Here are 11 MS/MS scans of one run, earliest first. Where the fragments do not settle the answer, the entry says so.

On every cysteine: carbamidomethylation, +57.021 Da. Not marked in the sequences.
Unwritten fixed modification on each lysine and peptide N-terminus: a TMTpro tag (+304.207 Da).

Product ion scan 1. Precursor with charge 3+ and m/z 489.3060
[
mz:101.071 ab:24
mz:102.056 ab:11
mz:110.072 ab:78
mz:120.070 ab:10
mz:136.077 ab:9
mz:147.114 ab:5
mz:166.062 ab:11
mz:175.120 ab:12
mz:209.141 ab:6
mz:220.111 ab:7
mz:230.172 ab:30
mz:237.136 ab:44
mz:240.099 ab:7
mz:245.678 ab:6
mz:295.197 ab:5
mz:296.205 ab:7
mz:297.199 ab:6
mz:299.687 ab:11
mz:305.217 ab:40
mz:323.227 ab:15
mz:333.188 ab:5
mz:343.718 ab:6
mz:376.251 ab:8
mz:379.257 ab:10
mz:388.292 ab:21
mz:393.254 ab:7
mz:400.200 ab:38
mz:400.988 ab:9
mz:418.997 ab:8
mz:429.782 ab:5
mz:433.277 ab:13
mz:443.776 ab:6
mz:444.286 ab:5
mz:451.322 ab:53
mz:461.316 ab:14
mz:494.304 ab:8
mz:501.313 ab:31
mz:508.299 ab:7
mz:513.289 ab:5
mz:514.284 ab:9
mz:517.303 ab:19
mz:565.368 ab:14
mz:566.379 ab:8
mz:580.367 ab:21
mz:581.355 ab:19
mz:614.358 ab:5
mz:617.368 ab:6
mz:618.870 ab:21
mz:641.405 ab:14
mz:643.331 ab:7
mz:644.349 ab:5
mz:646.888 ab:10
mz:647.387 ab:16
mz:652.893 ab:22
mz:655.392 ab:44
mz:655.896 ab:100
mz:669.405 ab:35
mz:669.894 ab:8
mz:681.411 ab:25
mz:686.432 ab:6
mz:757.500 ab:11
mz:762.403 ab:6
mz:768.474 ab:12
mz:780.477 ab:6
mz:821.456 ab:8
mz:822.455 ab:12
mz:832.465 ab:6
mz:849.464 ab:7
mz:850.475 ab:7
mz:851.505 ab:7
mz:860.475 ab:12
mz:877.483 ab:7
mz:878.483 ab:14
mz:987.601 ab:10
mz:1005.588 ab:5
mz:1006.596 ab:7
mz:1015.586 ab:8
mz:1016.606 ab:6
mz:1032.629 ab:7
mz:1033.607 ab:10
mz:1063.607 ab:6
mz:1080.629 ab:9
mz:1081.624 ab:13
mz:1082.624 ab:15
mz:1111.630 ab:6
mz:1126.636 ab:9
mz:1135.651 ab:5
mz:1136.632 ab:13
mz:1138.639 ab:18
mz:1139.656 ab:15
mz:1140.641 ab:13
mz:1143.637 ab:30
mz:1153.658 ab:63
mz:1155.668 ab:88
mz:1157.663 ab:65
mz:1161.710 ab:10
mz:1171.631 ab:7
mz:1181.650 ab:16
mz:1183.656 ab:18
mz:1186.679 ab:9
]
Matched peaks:
  102.06 immonium E
  299.69 b3-17^2
  305.22 tag ion
  343.72 b4^2
  393.25 b5^2
  443.78 b6^2
  451.32 y1
  461.32 b1
  501.31 b2-17
  508.30 b7^2
  580.37 y2
  669.41 b4-17
  681.41 y3
  686.43 b4
  768.47 b5-17
  780.48 y4
  851.51 y5
  1005.59 y7
  1015.59 b7
Call: RGPAVTEK - firm
Calculated monoisotopic mass: 1464.8910 Da
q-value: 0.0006
Neutral mass: 1464.896 Da

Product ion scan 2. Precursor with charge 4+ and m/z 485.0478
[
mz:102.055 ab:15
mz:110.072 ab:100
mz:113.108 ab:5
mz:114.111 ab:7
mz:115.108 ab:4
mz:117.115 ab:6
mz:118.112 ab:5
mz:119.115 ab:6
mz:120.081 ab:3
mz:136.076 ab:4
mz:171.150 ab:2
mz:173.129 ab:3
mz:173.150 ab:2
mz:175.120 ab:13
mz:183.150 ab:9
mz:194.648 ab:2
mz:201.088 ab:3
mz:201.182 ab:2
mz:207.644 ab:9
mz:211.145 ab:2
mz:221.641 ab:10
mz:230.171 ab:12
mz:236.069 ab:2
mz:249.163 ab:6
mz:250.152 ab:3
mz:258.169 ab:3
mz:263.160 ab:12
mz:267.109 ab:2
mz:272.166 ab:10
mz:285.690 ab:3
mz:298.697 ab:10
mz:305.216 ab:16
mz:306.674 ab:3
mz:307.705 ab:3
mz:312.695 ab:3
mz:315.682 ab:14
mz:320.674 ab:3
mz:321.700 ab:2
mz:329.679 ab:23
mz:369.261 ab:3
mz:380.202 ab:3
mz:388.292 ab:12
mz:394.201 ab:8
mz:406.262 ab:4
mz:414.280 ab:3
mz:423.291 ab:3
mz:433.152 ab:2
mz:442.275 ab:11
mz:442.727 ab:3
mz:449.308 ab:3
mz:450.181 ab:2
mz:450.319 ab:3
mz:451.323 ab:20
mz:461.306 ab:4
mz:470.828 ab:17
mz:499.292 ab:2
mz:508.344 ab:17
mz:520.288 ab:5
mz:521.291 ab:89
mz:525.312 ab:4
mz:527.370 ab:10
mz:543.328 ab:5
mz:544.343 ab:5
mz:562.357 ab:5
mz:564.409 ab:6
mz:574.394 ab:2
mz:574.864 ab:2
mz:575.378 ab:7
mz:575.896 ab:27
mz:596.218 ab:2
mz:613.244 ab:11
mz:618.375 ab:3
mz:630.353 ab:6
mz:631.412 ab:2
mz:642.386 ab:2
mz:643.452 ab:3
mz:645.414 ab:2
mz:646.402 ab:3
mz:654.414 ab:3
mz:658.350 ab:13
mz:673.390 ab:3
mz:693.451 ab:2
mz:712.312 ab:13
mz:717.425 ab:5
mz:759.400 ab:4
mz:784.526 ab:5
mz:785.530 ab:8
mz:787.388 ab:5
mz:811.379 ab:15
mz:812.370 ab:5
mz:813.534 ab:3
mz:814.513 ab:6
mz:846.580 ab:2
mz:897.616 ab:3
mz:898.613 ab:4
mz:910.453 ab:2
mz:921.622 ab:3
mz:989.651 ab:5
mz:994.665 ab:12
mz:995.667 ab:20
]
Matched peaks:
  102.06 immonium E
  110.07 immonium H
  183.15 internal PL-28
  211.15 internal PL
  267.11 internal HE
  305.22 tag ion
  320.67 b3-18^2
  329.68 b3^2
  394.20 b4^2
  406.26 b1
  442.73 b5^2
  451.32 y1
  470.83 y3^2
  508.34 y2
  521.29 b2
  527.37 y4^2
  575.90 y5^2
  630.35 a3
  631.41 y6-18^2
  643.45 internal PLK
  658.35 b3
  759.40 a4
  787.39 b4
Call: TDHEPLKGK - firm
Calculated monoisotopic mass: 1936.1563 Da
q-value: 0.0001
Neutral mass: 1936.162 Da

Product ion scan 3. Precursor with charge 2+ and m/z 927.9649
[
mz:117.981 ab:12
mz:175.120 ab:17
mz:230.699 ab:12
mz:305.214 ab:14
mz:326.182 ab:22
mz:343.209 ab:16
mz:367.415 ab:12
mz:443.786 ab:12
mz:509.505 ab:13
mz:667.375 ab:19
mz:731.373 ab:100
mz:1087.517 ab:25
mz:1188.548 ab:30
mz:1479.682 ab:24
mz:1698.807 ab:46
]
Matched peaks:
  175.12 y1
  305.21 tag ion
  326.18 y3-17
  343.21 y3
  667.38 b4
  731.37 y7
  1087.52 y11
  1188.55 y12
  1479.68 y15
Call: AGSFTGPSDSETAPAR - good
Calculated monoisotopic mass: 1853.9080 Da
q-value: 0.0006
Neutral mass: 1853.915 Da

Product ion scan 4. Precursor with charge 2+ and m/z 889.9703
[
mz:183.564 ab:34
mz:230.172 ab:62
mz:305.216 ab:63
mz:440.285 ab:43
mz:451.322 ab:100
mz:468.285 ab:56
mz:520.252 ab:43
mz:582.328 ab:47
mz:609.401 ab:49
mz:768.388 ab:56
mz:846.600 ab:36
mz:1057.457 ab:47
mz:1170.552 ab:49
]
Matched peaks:
  305.22 tag ion
  440.29 a1
  451.32 y1
  468.29 b1
  582.33 b2
  609.40 y3
  768.39 b4
  1057.46 b6
  1170.55 b7
Call: YNADCELSAK - firm
Calculated monoisotopic mass: 1777.9166 Da
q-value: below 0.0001
Neutral mass: 1777.926 Da

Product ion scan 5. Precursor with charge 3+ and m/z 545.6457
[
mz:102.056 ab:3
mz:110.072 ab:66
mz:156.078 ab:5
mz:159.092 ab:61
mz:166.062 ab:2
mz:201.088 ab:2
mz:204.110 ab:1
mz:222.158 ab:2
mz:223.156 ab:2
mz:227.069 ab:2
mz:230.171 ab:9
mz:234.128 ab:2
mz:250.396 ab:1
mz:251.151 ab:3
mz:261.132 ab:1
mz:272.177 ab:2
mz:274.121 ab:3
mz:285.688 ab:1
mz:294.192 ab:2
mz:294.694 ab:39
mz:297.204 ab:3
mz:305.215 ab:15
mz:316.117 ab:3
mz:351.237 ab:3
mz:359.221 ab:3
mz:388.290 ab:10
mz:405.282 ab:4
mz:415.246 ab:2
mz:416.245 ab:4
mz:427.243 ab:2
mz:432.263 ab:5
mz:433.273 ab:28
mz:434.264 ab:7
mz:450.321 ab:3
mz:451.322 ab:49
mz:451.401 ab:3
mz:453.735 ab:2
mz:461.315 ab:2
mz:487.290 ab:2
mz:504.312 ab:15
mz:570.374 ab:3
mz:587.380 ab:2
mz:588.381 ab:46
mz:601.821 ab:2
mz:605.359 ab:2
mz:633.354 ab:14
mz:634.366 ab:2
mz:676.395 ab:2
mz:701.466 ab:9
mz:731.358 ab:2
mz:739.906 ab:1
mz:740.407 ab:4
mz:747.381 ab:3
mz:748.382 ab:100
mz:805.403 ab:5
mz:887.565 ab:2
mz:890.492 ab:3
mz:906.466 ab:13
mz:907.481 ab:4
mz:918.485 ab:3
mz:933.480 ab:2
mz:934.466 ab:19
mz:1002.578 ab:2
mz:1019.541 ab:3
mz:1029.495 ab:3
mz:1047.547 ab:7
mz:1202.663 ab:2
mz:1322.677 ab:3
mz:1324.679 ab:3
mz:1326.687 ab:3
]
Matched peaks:
  102.06 immonium E
  110.07 immonium H
  159.09 immonium W
  201.09 internal AE
  223.16 internal LH-28
  251.15 internal LH
  294.69 y2^2
  305.22 tag ion
  316.12 internal AED
  351.24 y3^2
  405.28 a1
  433.27 b1
  451.32 y1
  487.29 b2-17
  504.31 b2
  570.37 y2-18
  588.38 y2
  605.36 a3
  633.35 b3
  701.47 y3
  731.36 b4-17
  748.38 b4
  906.47 a5
  934.47 b5
  1002.58 y5
  1047.55 b6
  1202.66 y7
Call: QAEDWLHK - firm
Calculated monoisotopic mass: 1633.9073 Da
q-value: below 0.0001
Neutral mass: 1633.915 Da

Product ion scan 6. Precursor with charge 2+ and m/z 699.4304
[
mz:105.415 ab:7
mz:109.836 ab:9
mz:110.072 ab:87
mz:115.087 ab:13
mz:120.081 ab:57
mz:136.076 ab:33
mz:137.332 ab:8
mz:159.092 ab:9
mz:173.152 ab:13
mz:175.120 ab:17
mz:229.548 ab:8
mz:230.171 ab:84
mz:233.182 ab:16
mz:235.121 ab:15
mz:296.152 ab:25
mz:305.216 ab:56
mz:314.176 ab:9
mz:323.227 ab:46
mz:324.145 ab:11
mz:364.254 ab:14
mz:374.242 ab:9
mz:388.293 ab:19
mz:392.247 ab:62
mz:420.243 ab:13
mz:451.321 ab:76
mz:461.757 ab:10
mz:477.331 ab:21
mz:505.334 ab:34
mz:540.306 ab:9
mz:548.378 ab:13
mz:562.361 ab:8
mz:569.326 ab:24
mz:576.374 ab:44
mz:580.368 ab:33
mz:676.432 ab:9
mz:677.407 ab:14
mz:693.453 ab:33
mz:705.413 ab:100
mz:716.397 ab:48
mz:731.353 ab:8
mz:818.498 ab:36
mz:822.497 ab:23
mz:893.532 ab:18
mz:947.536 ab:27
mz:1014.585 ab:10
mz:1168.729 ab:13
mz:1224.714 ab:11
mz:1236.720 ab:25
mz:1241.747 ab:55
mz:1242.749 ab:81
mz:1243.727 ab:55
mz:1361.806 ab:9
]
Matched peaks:
  305.22 tag ion
  314.18 internal LAE
  364.25 a1
  392.25 b1
  451.32 y1
  477.33 a2
  505.33 b2
  548.38 a3
  562.36 y2-18
  576.37 b3
  580.37 y2
  676.43 y3-17
  693.45 y3
  705.41 b4
  818.50 b5
  822.50 y4
  893.53 y5
  947.54 b6
Call: SLAEIEK - fair; else SLAELEK - speculative
Leucine and isoleucine cannot be told apart here.
Neutral mass: 1396.846 Da

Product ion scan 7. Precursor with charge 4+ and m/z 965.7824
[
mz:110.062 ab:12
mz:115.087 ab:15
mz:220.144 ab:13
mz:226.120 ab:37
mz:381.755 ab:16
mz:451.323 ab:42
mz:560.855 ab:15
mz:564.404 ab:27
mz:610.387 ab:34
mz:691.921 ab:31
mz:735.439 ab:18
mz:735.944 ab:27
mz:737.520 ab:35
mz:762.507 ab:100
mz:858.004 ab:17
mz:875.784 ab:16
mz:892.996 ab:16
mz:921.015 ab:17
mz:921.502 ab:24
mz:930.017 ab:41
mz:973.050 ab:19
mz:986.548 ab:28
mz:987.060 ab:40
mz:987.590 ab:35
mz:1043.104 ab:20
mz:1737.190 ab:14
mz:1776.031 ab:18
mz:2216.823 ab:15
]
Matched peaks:
  226.12 internal PQ
  381.76 y4^2
  451.32 y1
  560.86 b5^2
  564.40 y2
  610.39 b6^2
  691.92 b7^2
  735.44 b8^2
  735.94 b8^2+i
  737.52 b1
  762.51 y4
  893.00 b12-17^2
  921.02 b13-18^2
  921.50 b13-17^2
  930.02 b13^2
  986.55 b14^2
  1043.10 b15^2
Call: KPQSAVYSTGSSGILLCEAEGEPQPTIK - good
Calculated monoisotopic mass: 3859.0859 Da
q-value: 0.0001
Neutral mass: 3859.100 Da

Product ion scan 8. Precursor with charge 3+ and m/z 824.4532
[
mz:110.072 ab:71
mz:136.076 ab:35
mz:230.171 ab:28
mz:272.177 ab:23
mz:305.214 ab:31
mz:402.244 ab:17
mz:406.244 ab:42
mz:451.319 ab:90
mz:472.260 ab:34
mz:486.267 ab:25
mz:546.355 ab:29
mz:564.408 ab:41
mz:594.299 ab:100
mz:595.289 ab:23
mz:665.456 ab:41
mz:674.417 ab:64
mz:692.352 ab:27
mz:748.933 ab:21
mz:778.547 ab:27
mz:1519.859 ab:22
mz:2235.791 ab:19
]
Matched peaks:
  110.07 immonium H
  136.08 immonium Y
  305.21 tag ion
  406.24 b4^2
  451.32 y1
  486.27 b5^2
  546.36 b2
  564.41 y2
  594.30 b7^2
  665.46 y3
  674.42 b3
  692.35 b9-18^2
  778.55 y4
Call: LQQHCTDLTYELTLK - firm
Calculated monoisotopic mass: 2470.3387 Da
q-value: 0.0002
Neutral mass: 2470.338 Da

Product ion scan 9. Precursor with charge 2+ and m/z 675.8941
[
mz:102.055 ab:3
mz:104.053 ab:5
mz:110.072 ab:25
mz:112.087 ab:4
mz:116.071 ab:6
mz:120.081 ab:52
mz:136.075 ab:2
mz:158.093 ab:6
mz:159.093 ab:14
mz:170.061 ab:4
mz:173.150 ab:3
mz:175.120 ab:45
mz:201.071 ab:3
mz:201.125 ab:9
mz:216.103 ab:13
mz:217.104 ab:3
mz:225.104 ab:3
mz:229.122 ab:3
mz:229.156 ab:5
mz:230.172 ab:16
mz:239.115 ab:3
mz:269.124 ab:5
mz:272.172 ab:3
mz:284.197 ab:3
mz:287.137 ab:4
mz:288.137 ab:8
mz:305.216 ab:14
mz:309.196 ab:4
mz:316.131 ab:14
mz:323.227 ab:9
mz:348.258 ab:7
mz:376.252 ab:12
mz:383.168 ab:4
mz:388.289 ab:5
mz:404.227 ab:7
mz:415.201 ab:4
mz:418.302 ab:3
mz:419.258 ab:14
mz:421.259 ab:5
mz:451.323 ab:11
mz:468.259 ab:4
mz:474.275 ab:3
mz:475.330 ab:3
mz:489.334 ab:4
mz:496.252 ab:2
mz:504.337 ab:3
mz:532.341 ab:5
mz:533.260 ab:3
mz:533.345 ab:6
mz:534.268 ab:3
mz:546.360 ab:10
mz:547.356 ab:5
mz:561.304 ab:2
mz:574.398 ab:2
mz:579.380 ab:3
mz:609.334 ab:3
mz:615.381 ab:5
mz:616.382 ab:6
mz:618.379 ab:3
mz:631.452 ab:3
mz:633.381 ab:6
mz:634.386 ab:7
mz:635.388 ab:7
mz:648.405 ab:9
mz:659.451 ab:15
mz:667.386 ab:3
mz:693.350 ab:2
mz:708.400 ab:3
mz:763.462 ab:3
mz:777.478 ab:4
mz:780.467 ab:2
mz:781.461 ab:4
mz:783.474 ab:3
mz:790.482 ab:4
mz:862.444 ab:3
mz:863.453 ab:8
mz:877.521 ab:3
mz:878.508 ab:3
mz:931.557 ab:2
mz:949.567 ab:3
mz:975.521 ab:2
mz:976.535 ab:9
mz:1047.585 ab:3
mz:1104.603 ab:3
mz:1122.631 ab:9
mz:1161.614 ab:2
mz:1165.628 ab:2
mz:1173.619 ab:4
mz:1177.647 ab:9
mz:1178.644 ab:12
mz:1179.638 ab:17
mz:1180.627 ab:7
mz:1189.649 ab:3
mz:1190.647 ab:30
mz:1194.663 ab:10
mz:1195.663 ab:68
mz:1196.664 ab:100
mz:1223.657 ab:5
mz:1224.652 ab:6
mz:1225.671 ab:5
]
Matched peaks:
  102.06 immonium E
  104.05 immonium M
  112.09 immonium R-17
  158.09 y1-17
  175.12 y1
  287.14 y2-17
  305.22 tag ion
  348.26 a1
  376.25 b1
  474.28 y4
  489.33 b2
  546.36 b3
  561.30 y5
  631.45 a4
  659.45 b4
  667.39 precursor-17^2
  790.48 b5
  862.44 y8
  877.52 b6
  975.52 y9
Call: ALGLMSAVER - firm
Calculated monoisotopic mass: 1349.7662 Da
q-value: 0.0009
Neutral mass: 1349.774 Da

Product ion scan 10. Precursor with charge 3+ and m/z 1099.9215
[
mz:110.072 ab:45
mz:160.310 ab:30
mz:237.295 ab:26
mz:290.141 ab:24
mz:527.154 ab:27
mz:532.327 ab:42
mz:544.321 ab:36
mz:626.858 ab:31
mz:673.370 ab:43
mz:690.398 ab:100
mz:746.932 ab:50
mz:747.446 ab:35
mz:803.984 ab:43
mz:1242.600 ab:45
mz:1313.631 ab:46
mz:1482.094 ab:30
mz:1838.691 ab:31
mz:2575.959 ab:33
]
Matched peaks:
  110.07 immonium H
  532.33 b4^2
  544.32 y4
  673.37 y5
  690.40 b7^2
  746.93 b8^2
  1242.60 y10
  1313.63 y11
Call: NKPDSTQLILEHAGSYFDEIQQR - good
Calculated monoisotopic mass: 3296.7286 Da
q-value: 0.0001
Neutral mass: 3296.743 Da

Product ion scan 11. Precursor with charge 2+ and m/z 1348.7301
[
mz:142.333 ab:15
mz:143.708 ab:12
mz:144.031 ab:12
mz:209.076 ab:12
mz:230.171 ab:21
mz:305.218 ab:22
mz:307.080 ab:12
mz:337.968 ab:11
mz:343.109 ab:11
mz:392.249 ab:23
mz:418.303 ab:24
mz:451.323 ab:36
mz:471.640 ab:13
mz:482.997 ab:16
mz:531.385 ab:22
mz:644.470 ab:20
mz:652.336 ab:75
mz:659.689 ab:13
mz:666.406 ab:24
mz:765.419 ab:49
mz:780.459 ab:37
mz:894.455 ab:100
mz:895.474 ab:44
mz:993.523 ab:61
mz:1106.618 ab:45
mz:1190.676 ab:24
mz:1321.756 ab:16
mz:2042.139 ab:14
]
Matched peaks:
  305.22 tag ion
  392.25 b1
  451.32 y1
  652.34 b3
  666.41 y3
  765.42 b4
  780.46 y4
  894.46 b5
  895.47 y5
  993.52 b6
  1106.62 b7
  1190.68 y8
Call: SMEIEVLVDADPVVDNSQK - firm
Calculated monoisotopic mass: 2695.4235 Da
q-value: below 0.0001
Neutral mass: 2695.446 Da

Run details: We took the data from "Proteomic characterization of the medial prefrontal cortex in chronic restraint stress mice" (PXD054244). The sample originates from Mus musculus. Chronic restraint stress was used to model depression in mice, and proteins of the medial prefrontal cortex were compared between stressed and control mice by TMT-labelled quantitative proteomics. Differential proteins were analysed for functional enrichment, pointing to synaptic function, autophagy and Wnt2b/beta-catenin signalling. Medial prefrontal cortex lysed in SDS buffer with protease inhibitors, reduced with DTT, alkylated with iodoacetamide, acetone precipitated, digested, TMT labelled; LC-MS/MS on Orbitrap Fusion Lumos. The digest was prepared with trypsin. Spectrometer: Orbitrap Fusion Lumos.